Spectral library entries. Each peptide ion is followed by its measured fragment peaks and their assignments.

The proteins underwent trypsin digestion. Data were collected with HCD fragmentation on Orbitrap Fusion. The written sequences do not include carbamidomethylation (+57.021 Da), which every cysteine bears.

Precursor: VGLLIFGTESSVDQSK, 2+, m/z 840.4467
* 143.117 95
* 147.112 193 y1
* 157.096 98 b2
* 157.133 104
* 159.091 270
* 171.112 129
* 173.128 272
* 173.465 460
* 175.118 184
* 183.149 169
* 185.164 125
* 187.144 194
* 191.117 98
* 199.180 277
* 201.123 189
* 211.144 90
* 215.139 240
* 225.159 188
* 227.175 237
* 228.133 101
* 233.164 126
* 234.144 112 y2
* 240.134 94
* 243.134 92
* 244.093 100
* 251.102 91
* 254.149 171
* 261.156 121
* 270.181 999 b3
* 272.160 122
* 284.197 341 GLL internal
* 334.139 195
* 338.243 198
* 344.193 94 y3-H2O
* 355.270 553 a4
* 362.203 158 y3
* 383.265 561 b4
* 397.280 214 GLLI internal
* 417.249 100
* 424.218 96
* 451.326 90
* 468.353 113 a5
* 477.230 243 y4
* 496.348 109 b5
* 530.333 111
* 722.384 115
* 750.363 215 y7
* 860.505 102
* 869.449 257
* 941.457 159
* 975.577 92
* 980.452 106 y9
* 982.533 190
* 1037.475 455 y10
* 1040.501 151
* 1041.487 175
* 1053.569 297
* 1124.604 188
* 1184.541 789 y11
* 1188.552 307
* 1253.650 96
* 1285.612 95
* 1297.625 309 y12
* 1301.638 157
Est. probability: 0.99

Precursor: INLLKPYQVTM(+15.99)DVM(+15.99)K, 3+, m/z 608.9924
* 147.076 304
* 147.113 427 y1
* 157.133 297
* 159.076 220
* 159.092 190
* 169.097 225
* 169.133 233
* 171.113 167
* 173.128 365
* 173.466 271
* 175.119 361
* 183.113 332
* 185.128 183
* 185.165 284
* 186.123 472
* 187.144 593
* 197.128 169
* 199.180 999
* 200.139 581 a2
* 201.123 400
* 207.113 199
* 213.160 176
* 214.119 257
* 215.103 180
* 215.139 367
* 216.098 302
* 221.084 278
* 227.175 552
* 228.134 916 b2
* 235.108 179
* 242.186 252
* 244.165 203
* 256.165 169
* 288.203 314
* 294.148 164 y2
* 298.213 285
* 301.187 178
* 341.218 300 b3
* 355.070 826
* 463.220 174
* 616.342 173
* 617.345 173
* 637.332 511
* 670.389 403
* 692.328 206 y6-CH4SO
* 736.400 299
* 746.417 357
* 756.328 242 y6
* 802.427 351
* 807.436 273
* 845.484 243
* 855.395 214 y7
* 878.474 217
* 888.434 235
* 915.509 247
* 986.547 408
* 987.436 317
* 987.549 414
* 993.501 434
* 1001.519 300
* 1005.523 169
* 1179.572 210 y10-CH4SO
* 1243.574 220 y10
* 1248.588 187
Est. probability: 0.99

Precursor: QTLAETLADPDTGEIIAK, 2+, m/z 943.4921
* 157.133 184 LA-CO internal
* 173.463 714
* 175.119 171
* 185.091 316
* 185.128 238 LA internal
* 187.143 225
* 195.075 166
* 201.086 336 AE internal
* 202.118 183 a2
* 212.102 559 b2-H2O
* 213.086 308 b2-NH3
* 218.149 458 y2
* 230.113 749 b2
* 262.085 256
* 280.164 264
* 284.124 207 ADP internal
* 298.176 163
* 302.134 165 AET internal
* 308.160 523
* 314.134 167 PDT internal
* 314.170 190 LAE internal
* 325.186 605 b3-H2O
* 326.170 496 b3-NH3
* 331.233 317 y3
* 343.197 643 b3
* 396.223 329 b4-H2O
* 397.207 999 b4-NH3
* 401.202 182 TLAD internal
* 414.234 359 b4
* 415.218 227 TLAE internal
* 444.317 377 y4
* 500.197 329 PDTGE internal
* 525.266 352 b5-H2O
* 543.278 179 b5
* 609.288 325
* 613.281 269 PDTGEI internal
* 626.312 320 b6-H2O
* 627.299 310 b6-NH3
* 630.381 277 y6
* 726.367 193
* 731.428 570 y7
* 739.397 185 b7-H2O
* 799.346 178
* 912.428 223
* 925.464 299 b9-H2O
* 936.488 171
* 946.516 325
* 947.519 455
* 1058.534 559 y10
* 1061.547 202
* 1062.549 217
* 1129.569 995 y11
* 1132.581 333
* 1133.582 543
* 1242.655 452 y12
* 1245.662 202
* 1343.702 504 y13
* 1347.711 172
* 1348.711 205
* 1472.738 198 y14
* 1476.757 186
* 1543.779 197 y15
* 1544.794 229 y15 iso1
* 1547.797 227
Est. probability: 0.99

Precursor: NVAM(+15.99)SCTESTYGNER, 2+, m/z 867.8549
* 143.081 209
* 143.118 242
* 147.112 925
* 155.081 201
* 157.133 280
* 158.092 194 y1-NH3
* 159.076 237
* 169.097 232
* 169.133 215
* 171.113 302
* 173.128 414
* 173.465 999
* 175.119 803 y1
* 183.112 254
* 183.149 294
* 185.128 247
* 185.164 356
* 186.087 197
* 186.123 959 a2
* 187.107 227
* 187.144 687
* 197.128 288
* 199.107 222
* 199.180 289
* 200.139 307
* 201.123 584
* 204.134 298
* 211.144 225
* 213.087 197
* 213.160 217
* 214.118 697 b2
* 215.139 793
* 216.097 234
* 219.079 226
* 225.123 192
* 226.119 244
* 228.134 372
* 229.118 241
* 240.134 227
* 242.150 291
* 243.134 331
* 244.093 197
* 244.165 234
* 249.124 196
* 254.149 256
* 258.144 250
* 285.156 377 b3
* 312.155 234
* 339.166 213
* 475.225 347 y4
* 638.287 367 y5
* 739.333 223 y6
* 804.420 202
* 826.371 468 y7
* 869.463 289
* 870.419 195
* 870.502 346
* 955.414 321 y8
* 1056.459 343 y9
* 1107.469 195
* 1216.486 310 y10
* 1303.521 611 y11
* 1307.535 256
* 1458.594 254
Est. probability: 0.99

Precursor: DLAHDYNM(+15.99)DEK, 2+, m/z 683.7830
* 120.080 75
* 129.102 725 y1-H2O
* 130.086 335 y1-NH3
* 136.075 159 imm. Y
* 147.112 550 y1
* 157.097 82
* 157.133 177
* 173.128 126
* 173.458 93
* 173.467 136
* 175.118 115
* 181.108 128 AH-CO internal
* 200.139 67
* 201.123 999 a2
* 204.133 75
* 209.103 256 AH internal
* 226.118 94
* 228.134 104
* 229.118 464 b2
* 240.134 123
* 244.165 188
* 253.093 175 HD internal
* 258.144 560 y2-H2O
* 276.155 544 y2
* 303.202 98
* 322.187 67 LAH internal
* 324.130 124 AHD internal
* 374.240 144
* 391.182 116 y3
* 409.219 144 a4
* 437.214 191 b4
* 439.197 95
* 502.209 259 y8-CH4SO^2+
* 504.216 130
* 510.270 99
* 534.208 307 y8^2+
* 536.214 180
* 537.727 105 y9-CH4SO^2+
* 552.241 260 b5
* 569.726 131 y9^2+
* 584.308 111
* 618.327 69
* 651.783 223 prec-CH4SO^2+
* 653.790 155
* 685.430 99
* 685.789 165
* 715.303 97 b6
* 728.262 71
* 751.326 113 y6-CH4SO
* 792.261 70
* 815.322 155 y6
* 829.346 113 b7
* 866.351 319 y7-CH4SO
* 870.364 87
* 930.349 349 y7
* 934.364 117
* 1003.410 166 y8-CH4SO
* 1007.422 91
* 1027.411 70 b9-CH4SO
* 1031.422 78
* 1067.409 116 y8
* 1074.446 89 y9-CH4SO
* 1091.410 71 b9
* 1095.421 73
Est. probability: 0.99